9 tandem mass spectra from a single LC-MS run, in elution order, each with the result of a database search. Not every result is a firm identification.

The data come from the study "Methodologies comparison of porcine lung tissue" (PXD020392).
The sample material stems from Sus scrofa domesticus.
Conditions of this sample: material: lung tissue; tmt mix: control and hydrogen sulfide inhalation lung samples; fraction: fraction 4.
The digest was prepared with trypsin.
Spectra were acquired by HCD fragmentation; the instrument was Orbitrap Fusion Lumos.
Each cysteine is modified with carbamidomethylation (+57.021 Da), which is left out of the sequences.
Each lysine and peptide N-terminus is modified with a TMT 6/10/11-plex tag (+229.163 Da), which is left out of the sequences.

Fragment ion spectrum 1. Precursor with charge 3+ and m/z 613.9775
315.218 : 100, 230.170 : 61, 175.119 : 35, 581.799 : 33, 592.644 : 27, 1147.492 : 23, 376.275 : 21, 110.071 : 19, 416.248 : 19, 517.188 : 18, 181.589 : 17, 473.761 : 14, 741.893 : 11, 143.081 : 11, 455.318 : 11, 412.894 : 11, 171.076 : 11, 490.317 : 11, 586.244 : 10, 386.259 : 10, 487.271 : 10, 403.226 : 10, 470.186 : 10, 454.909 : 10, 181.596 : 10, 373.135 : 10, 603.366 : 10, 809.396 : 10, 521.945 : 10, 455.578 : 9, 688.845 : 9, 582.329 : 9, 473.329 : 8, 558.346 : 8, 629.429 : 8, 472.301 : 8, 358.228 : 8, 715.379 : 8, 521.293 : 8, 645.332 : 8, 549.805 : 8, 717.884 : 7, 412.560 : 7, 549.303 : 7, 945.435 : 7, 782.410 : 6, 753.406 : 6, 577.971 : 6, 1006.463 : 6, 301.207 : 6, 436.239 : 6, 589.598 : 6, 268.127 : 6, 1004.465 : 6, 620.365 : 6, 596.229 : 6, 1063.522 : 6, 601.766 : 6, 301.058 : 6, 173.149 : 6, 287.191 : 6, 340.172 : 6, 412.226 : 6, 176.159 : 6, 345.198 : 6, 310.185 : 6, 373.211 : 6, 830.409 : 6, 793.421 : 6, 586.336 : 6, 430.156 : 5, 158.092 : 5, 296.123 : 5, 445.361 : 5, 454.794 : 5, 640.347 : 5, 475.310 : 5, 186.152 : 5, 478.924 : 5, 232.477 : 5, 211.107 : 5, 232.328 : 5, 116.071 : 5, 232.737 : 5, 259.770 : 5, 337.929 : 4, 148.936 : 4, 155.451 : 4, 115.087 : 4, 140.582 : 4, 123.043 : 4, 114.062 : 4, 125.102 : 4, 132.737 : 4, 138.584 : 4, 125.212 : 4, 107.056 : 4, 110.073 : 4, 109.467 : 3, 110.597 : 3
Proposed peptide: M[Oxidation]SSVEDDSDPKR
Posterior probability: 0.25
Marked peaks:
158.092: y1-NH3
175.119: y1
230.170: intact tag
315.218: y3++
416.248: y5++
436.239: a2
473.761: y6++
487.271: b3-CH4SO
586.336: b4-CH4SO
592.644: parent-CH4SO+++
629.429: y3
645.332: y9++
688.845: y10++
715.379: b5-CH4SO
830.409: b6-CH4SO
945.435: b7-CH4SO
1147.492: b9-CH4SO

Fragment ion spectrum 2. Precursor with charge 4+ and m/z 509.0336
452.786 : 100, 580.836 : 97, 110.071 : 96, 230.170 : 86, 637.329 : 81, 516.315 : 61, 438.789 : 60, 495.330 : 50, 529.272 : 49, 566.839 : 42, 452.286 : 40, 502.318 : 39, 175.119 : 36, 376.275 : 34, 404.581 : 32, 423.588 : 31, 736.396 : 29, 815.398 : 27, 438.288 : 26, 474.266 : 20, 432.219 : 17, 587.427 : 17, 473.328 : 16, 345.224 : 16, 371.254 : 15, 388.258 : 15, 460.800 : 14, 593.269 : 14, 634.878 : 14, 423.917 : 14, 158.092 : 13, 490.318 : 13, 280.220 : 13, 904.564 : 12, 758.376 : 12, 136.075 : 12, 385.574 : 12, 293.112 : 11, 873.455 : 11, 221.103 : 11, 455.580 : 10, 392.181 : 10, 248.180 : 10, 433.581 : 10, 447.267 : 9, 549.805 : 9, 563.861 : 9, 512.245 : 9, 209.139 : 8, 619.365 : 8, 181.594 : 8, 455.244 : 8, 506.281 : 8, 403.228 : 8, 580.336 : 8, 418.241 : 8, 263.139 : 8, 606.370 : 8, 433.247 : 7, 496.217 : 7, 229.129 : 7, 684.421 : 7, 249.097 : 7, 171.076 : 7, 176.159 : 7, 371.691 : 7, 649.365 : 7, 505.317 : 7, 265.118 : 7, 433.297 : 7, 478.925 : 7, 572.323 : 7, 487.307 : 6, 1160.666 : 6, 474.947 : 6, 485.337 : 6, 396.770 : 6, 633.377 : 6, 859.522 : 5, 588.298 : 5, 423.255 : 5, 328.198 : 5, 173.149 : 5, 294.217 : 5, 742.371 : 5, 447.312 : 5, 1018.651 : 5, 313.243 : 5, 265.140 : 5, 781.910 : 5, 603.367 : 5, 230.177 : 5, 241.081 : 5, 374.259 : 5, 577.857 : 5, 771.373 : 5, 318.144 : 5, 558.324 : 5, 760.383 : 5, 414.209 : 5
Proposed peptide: KTSQQEHVYEVAR
Posterior probability: 0.98
Taxon: Sus scrofa
Marked peaks:
110.071: imm(H)
136.075: imm(Y)
158.092: y1-NH3
175.119: y1
229.129: y2-NH3
230.170: intact tag
294.217: b1++
328.198: y3-NH3
345.224: y3
388.258: b3++
392.181: int. VYE
433.247: b7+++
433.581: b7+++ M+1
452.286: b4++
474.266: y4
516.315: b5++
572.323: b6-NH3++
580.836: b6++
587.427: b1
637.329: y5
649.365: b7++
736.396: y6
873.455: y7
1160.666: b6

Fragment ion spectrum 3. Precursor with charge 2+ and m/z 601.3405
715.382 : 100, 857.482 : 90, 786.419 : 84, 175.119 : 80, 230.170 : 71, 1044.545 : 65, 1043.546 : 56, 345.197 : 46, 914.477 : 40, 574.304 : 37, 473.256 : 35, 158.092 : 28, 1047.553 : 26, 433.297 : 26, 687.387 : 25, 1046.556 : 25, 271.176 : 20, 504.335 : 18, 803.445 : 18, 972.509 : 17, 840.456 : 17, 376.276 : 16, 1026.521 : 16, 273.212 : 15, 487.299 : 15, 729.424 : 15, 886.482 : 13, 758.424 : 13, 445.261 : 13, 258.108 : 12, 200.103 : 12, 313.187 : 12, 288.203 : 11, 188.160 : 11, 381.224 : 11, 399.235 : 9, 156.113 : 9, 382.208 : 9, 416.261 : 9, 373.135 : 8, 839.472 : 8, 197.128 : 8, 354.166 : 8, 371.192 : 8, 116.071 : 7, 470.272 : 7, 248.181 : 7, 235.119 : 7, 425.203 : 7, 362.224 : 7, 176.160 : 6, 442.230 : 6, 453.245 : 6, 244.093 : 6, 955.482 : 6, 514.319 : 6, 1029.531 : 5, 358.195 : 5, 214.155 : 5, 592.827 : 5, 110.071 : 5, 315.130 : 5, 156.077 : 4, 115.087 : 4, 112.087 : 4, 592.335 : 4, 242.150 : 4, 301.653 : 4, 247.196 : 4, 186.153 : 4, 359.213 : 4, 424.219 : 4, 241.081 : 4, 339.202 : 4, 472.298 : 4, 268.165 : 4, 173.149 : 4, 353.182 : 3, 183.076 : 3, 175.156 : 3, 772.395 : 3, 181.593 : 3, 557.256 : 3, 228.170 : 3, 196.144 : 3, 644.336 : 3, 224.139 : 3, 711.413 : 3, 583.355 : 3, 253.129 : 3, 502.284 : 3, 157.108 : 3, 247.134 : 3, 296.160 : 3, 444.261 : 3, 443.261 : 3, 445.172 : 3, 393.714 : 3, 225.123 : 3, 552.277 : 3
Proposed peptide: DQELAQLR
Posterior probability: 0.90
Taxon: Sus scrofa
Marked peaks:
112.087: imm(R-NH3)
157.108: y1-H2O
158.092: y1-NH3
175.119: y1
200.103: int. AQ
214.155: int. QL-CO
230.170: intact tag
242.150: int. QL
258.108: int. QE
271.176: y2-NH3
288.203: y2
313.187: int. LAQ
345.197: b1
353.182: int. QEL-H2O
371.192: int. QEL
399.235: y3-NH3
416.261: y3
442.230: int. QELA
445.261: a2
470.272: y4-NH3
473.256: b2
487.299: y4
574.304: a3
583.355: y5-NH3
592.335: parent-H2O++
592.827: parent-NH3++
687.387: a4
711.413: y6-H2O
715.382: b4
729.424: y6
758.424: a5
786.419: b5
839.472: y7-H2O
840.456: y7-NH3
857.482: y7
886.482: a6
914.477: b6

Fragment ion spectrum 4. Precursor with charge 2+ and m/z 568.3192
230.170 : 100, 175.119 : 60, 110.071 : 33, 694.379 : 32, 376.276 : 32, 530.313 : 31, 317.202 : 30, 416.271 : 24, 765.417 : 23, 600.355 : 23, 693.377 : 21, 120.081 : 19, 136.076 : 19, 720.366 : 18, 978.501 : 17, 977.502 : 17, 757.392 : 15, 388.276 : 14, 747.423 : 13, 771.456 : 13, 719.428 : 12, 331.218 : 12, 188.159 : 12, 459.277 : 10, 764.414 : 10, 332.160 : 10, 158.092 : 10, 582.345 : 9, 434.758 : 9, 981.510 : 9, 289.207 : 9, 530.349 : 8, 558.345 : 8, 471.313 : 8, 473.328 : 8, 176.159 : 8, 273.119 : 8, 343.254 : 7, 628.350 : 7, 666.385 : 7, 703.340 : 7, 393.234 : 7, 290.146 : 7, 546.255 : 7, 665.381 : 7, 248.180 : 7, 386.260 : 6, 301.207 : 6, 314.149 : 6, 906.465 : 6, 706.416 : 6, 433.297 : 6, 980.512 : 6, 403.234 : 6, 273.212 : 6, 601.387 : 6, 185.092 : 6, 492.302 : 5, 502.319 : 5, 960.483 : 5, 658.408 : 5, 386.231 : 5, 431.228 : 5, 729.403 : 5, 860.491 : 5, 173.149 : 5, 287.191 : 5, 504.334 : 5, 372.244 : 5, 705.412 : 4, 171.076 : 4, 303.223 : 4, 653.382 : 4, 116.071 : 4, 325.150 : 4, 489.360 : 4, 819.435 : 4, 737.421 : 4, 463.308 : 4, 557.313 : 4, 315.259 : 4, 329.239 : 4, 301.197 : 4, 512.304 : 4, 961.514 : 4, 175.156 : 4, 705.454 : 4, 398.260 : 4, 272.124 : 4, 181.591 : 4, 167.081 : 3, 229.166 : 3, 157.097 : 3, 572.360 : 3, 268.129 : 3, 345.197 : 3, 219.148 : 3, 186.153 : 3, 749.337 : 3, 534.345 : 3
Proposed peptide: SVPSFVDR
Posterior probability: 0.75
Marked peaks:
120.081: imm(F)
158.092: y1-NH3
175.119: y1
230.170: intact tag
273.119: y2-NH3
289.207: a1
290.146: y2
314.149: int. PSF-H2O
317.202: b1
332.160: int. PSF
388.276: a2
398.260: b2-H2O
416.271: b2
431.228: int. VPSF
546.255: int. PSFVD
572.360: a4
582.345: b4-H2O
600.355: b4
703.340: y6-NH3
719.428: a5
720.366: y6
747.423: b5
819.435: y7
961.514: b7

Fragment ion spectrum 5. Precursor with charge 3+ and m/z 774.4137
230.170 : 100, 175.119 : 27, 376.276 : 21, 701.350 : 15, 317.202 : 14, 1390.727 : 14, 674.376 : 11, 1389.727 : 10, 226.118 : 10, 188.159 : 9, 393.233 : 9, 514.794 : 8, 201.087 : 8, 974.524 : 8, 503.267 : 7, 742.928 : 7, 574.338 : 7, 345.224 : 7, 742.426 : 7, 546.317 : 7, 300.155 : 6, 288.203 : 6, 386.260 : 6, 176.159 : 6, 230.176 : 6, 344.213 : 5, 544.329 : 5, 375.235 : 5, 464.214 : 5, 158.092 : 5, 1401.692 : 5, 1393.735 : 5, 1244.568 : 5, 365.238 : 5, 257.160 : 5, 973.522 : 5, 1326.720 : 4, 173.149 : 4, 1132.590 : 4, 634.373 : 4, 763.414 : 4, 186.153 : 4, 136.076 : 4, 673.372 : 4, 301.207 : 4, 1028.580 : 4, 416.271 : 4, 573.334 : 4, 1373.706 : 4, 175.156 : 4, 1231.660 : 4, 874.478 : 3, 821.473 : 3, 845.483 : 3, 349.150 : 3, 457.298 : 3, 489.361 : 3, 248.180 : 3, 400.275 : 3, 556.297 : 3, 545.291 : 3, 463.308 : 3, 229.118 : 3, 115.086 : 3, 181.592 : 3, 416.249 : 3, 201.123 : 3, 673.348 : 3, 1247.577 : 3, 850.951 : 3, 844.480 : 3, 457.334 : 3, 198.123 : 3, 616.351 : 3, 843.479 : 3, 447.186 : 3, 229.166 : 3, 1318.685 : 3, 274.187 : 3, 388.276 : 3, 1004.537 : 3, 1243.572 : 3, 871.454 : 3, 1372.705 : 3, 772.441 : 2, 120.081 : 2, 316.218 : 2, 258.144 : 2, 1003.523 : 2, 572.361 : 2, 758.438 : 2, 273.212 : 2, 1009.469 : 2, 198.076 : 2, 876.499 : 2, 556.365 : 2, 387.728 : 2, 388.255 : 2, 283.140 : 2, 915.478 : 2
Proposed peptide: SVSWVGVAMAARVLCACVR
Posterior probability: 0.40
Marked peaks:
158.092: y1-NH3
175.119: y1
230.170: intact tag
257.160: y2-NH3
274.187: y2
317.202: b1
388.276: a2
416.271: b2
772.441: b13++
845.483: b6
Likely co-fragmented peptide: WEQIEGNSK/2 at m/z 774.93, with y1 376.276, y2 463.308, b2 545.291, y4 634.373, b3 673.348, y5 763.414, y6 876.499, b5 915.478

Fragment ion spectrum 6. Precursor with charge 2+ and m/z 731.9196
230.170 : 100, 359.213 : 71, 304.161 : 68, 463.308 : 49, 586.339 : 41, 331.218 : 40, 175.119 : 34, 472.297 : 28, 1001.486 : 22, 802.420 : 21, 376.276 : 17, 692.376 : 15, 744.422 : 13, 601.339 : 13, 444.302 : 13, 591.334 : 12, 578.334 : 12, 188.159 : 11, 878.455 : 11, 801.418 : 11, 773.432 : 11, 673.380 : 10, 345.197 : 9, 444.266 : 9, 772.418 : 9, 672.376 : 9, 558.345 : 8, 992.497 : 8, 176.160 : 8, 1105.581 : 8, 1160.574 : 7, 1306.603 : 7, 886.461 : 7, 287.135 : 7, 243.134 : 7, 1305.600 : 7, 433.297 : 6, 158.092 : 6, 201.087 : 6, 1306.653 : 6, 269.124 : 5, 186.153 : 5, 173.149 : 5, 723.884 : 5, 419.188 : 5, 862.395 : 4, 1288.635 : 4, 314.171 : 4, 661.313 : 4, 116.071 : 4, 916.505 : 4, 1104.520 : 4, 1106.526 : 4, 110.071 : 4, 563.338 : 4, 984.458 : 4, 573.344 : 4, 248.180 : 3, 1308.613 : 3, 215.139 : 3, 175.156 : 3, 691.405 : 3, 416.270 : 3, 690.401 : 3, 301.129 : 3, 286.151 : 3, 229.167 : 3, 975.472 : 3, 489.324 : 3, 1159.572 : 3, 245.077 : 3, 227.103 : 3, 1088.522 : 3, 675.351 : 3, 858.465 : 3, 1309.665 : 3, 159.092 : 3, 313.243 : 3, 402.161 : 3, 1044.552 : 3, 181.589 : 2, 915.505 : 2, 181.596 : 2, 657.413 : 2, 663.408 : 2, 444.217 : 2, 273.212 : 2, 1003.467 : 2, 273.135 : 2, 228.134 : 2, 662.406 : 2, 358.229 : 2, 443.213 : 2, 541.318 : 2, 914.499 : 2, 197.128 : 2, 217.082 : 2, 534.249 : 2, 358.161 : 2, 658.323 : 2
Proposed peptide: DVFVPQDGK
Posterior probability: 0.75
Marked peaks:
230.170: intact tag
345.197: b1
376.276: y1
416.270: a2
433.297: y2
444.266: b2
563.338: a3
591.334: b3
662.406: a4
690.401: b4
773.432: y5
Likely co-fragmented peptide: ELNWNDSK/2 at m/z 732.40, with y2 463.308, b2 472.297, y3 578.334, b3 586.339, y4 692.376, b4 772.418, y5 878.455, b5 886.461, y6 992.497, b6 1001.486, b7 1088.522, y7 1105.581

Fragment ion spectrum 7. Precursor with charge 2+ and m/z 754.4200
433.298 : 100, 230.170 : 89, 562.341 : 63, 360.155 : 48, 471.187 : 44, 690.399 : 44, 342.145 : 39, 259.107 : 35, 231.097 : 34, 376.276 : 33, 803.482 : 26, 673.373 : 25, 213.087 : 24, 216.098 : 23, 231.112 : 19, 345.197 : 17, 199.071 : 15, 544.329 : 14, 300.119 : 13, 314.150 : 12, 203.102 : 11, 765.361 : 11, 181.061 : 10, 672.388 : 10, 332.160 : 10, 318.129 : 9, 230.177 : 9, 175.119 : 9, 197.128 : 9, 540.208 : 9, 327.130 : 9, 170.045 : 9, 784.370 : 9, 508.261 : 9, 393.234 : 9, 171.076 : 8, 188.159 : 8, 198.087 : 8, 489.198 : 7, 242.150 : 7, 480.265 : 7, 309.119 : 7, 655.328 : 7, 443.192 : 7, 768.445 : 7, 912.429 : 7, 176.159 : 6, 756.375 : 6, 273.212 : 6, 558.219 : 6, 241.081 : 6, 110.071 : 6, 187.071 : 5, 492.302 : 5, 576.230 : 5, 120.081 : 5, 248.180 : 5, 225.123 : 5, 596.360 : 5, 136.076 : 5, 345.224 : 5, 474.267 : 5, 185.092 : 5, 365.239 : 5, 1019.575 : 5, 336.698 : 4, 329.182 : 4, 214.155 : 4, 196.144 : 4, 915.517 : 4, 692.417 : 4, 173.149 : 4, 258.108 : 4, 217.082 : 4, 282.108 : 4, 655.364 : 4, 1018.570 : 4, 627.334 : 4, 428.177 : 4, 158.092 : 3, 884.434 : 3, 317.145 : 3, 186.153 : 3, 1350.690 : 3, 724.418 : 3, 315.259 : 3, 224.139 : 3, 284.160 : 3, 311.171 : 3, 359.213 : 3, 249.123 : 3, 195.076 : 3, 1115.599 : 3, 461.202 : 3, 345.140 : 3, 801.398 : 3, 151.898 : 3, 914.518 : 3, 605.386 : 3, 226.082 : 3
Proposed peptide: YVLSVNEEGLR
Posterior probability: 0.80
Marked peaks:
136.076: imm(Y)
158.092: y1-NH3
175.119: y1
230.170: intact tag
345.224: y3
365.239: a1
393.234: b1
474.267: y4
492.302: b2
605.386: b3
692.417: b4
1115.599: y10
Likely co-fragmented peptide: DYFEQYGK/2 at m/z 754.40, with y1 376.276, y2 433.298, b2 508.261, y3 596.360, b3 655.328, y4 724.418, b4 784.370, b5 912.429

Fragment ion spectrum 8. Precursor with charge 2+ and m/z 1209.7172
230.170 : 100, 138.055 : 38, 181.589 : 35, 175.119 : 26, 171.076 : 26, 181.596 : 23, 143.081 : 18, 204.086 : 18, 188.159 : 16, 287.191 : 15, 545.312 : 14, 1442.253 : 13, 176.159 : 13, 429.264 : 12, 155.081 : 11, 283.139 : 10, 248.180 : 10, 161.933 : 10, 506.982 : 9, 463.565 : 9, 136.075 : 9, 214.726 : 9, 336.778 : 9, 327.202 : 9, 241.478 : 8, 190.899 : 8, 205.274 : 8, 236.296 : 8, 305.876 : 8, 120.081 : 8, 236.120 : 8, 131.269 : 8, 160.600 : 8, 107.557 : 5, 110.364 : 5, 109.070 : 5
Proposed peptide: unknown

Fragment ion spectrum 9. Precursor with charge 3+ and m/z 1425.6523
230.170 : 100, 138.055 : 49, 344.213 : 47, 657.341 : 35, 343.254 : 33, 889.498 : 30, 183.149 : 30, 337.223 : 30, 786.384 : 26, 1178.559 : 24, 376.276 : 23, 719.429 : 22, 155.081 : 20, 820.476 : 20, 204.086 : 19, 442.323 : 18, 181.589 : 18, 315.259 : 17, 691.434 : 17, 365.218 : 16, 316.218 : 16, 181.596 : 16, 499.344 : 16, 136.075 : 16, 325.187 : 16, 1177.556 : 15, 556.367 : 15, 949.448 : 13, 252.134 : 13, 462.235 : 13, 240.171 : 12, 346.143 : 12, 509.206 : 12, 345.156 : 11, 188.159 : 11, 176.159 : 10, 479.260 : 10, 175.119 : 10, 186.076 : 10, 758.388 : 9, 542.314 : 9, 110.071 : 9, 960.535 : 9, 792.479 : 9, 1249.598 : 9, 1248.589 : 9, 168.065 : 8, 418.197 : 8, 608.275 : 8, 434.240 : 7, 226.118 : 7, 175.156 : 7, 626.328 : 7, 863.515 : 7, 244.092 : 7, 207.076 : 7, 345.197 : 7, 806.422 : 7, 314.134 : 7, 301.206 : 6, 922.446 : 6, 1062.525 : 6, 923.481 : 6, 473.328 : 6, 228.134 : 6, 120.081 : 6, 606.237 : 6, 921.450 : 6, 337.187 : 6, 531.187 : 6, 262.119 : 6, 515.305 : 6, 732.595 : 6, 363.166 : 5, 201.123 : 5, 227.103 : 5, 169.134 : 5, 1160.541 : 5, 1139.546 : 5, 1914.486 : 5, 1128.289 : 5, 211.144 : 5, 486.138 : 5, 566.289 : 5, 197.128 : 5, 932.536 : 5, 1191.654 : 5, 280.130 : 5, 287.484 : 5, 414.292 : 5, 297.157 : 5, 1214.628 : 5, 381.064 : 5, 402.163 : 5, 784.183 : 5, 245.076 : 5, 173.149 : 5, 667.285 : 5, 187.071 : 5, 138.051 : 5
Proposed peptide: not identified